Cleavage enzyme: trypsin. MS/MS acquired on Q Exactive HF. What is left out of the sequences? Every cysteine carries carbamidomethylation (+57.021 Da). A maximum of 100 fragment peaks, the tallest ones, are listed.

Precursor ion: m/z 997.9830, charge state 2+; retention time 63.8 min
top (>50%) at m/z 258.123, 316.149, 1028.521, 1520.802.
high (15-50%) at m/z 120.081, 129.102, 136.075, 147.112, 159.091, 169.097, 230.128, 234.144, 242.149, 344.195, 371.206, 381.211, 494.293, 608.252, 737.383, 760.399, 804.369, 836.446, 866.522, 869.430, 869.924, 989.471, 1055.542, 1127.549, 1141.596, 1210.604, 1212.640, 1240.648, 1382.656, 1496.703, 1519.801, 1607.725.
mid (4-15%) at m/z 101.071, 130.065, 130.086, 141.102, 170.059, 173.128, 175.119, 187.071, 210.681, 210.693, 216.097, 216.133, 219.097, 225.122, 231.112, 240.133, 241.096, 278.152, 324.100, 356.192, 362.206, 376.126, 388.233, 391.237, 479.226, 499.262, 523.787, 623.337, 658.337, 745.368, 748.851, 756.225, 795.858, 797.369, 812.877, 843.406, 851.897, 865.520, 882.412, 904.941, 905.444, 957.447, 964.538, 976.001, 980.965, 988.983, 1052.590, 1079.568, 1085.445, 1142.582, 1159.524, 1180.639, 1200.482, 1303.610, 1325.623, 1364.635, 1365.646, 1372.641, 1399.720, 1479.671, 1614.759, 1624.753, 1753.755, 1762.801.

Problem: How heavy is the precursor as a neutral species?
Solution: Subtract 1.00728 from the m/z and multiply the result by 2: 1993.951 Da.

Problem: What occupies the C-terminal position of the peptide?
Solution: That is lysine (K).

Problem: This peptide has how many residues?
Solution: Number of residues: 17.

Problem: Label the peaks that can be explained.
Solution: 147.112 -> y1, 234.144 -> y2, 381.211 -> y3, 494.293 -> y4, 623.337 -> y5, 737.383 -> y6, 836.446 -> y7, 964.538 -> y8, 1079.568 -> y9, 1210.604 -> y10, 1325.623 -> y11, 1382.656 -> y12, 1496.703 -> y13, 748.851 -> y13(2+), 1624.753 -> y14, 812.877 -> y14(2+), 869.430 -> y15(2+), 904.941 -> y16(2+), 258.123 -> b2, 371.206 -> b3, 499.262 -> b4, 1159.524 -> b10, 1372.641 -> b12, 1614.759 -> b14, 129.102 -> y1-H2O, 130.086 -> y1-NH3, 216.133 -> y2-H2O, 1364.635 -> y12-H2O, 1365.646 -> y12-NH3, 1479.671 -> y13-NH3, 1607.725 -> y14-NH3, 804.369 -> y14-NH3(2+), 230.128 -> a2, 988.983 -> prec-H2O(2+), 989.471 -> prec-NH3(2+), 242.149 -> int LQ, 356.192 -> int LQN, 101.071 -> Imm-Q, 120.081 -> Imm-F, 159.091 -> Imm-W, 869.924 -> y15(2+) M+1, 905.444 -> y16(2+) M+1

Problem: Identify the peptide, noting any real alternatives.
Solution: {"WALQNGDMDKVNELFSK": "secure"}

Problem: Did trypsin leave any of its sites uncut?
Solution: Yes; the enzyme missed 1, after K10.

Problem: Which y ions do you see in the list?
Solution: y1, y2, y3, y4, y5, y6, y7, y8, y9, y10, y11, y12, y13, y14, y15 and y16.